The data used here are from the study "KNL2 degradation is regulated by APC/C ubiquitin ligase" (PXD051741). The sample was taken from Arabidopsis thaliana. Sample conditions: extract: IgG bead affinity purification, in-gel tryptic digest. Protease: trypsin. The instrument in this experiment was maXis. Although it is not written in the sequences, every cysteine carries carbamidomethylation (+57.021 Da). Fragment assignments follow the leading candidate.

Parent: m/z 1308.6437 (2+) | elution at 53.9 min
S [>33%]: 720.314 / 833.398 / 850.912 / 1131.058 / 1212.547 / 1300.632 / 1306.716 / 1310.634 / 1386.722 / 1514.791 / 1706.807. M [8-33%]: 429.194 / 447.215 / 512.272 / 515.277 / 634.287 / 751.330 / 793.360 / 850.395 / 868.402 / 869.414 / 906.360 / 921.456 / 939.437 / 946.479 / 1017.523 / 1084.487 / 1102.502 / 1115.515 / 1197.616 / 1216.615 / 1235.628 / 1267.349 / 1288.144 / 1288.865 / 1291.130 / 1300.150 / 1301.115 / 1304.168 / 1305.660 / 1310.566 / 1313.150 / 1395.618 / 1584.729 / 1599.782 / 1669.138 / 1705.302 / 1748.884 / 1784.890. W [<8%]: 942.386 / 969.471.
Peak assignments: -
Best match: unidentified
Precursor neutral mass: 2615.273 Da